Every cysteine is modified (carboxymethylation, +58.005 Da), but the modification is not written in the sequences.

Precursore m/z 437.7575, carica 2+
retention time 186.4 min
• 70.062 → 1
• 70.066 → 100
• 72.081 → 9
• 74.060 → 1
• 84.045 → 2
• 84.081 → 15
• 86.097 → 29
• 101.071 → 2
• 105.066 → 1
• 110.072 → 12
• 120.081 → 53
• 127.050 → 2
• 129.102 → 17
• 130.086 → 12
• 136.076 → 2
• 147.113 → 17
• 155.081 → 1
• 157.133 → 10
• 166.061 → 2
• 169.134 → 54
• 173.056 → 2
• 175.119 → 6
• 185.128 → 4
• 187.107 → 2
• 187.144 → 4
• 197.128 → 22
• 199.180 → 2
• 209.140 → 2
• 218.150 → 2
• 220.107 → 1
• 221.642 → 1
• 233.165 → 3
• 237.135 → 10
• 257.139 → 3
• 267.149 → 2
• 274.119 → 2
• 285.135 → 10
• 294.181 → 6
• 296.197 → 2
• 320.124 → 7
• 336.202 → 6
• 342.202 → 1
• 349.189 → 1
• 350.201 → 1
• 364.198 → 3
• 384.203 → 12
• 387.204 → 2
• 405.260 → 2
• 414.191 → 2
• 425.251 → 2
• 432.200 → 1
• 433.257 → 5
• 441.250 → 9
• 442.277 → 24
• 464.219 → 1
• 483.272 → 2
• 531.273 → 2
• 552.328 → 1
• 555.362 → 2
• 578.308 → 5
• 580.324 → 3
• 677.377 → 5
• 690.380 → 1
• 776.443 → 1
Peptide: ALLLDMAK
Confidence: 0.90
Formula: C39H71N9O11S | Theoretical neutral mass: 873.4994 Da | Mass error: +1.2 ppm | Intensity explained: 20% | Cleavages seen: 5 of 7 | Protein: Kinase non-catalytic C-lobe domain-containing protein 1 (KNDC1, F7I8Q4) | Position in protein: 571-578 | Neutral mass: 873.500 Da
Ion assignments:
| m/z | ion |
|---|---|
| 147.113 | y1+ |
| 218.150 | y2+ |
| 349.189 | y3+ |
| 464.219 | y4+ |
| 690.380 | y6+ |
| 185.128 | b2+ |
| 129.102 | y1-H2O+ |
| 130.086 | y1-NH3+ |
| 157.133 | a2+ |
| 84.081 | Imm-K-NH3 |
| 86.097 | Imm-L/I |

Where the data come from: Organisms in this study: Callithrix jacchus and Mus musculus. The study tracks how the protein composition of the postsynaptic density changes during brain development in mice (2 to 12 weeks) and common marmosets (0 to 24 months) using label-free proteomics of purified postsynaptic density fractions. This dataset holds a single marmoset brain run, so it supports no within-dataset comparison. Experimental condition: health: normal; time: adult; extract: postsynaptic density fraction. Proteins were proteolysed with trypsin. Instrument: Q Exactive HF-X (fragmentation by HCD).